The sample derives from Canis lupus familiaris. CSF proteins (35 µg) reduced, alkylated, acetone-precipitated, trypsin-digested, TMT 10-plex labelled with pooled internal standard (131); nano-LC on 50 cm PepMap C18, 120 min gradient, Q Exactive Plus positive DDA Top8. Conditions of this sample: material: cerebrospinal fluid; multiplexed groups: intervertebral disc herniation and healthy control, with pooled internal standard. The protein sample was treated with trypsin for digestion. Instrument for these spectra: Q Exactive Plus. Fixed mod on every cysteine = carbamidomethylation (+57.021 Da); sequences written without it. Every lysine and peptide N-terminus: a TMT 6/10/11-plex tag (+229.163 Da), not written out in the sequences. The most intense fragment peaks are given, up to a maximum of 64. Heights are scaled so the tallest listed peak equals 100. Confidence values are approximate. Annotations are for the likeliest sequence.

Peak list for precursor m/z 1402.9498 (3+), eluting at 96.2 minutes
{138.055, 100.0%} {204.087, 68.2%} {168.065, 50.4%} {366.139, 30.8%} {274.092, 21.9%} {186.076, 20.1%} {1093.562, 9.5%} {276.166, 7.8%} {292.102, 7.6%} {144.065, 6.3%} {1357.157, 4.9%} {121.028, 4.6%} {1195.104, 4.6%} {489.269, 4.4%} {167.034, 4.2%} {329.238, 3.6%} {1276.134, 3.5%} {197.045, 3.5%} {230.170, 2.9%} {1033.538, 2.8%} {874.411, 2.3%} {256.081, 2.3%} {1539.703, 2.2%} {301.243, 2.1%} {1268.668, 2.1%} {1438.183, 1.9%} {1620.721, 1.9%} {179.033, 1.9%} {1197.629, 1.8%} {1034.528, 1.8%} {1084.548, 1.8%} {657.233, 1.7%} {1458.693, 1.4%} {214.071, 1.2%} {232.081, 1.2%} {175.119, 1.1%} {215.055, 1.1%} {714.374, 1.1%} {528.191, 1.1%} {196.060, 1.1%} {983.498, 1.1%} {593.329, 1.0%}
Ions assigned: 175.119 -> y1; 276.166 -> y2; 329.238 -> b1; 489.269 -> b2; 714.374 -> b4; 874.411 -> b5; 1084.548 -> b7; 1197.629 -> b8; 1268.668 -> b9; 301.243 -> a1; 138.055 -> oxonium HexNAc fragment; 144.065 -> oxonium HexNAc fragment; 168.065 -> oxonium HexNAc-2H2O; 186.076 -> oxonium HexNAc-H2O; 204.087 -> oxonium HexNAc; 366.139 -> oxonium HexHexNAc; 528.191 -> oxonium Hex2HexNAc; 1093.562 -> Y1++; 1195.104 -> Y2++; 1276.134 -> Y3++; 1357.157 -> Y4++; 1438.183 -> Y5++; 230.170 -> intact tag
Top hit: VCPQCPLLAPLNDTR, glycosylated (about 2223 Da of glycan, composition uncertain), taking the precursor as the M+1 isotope peak (probable)
Neutral mass: 4205.828 Da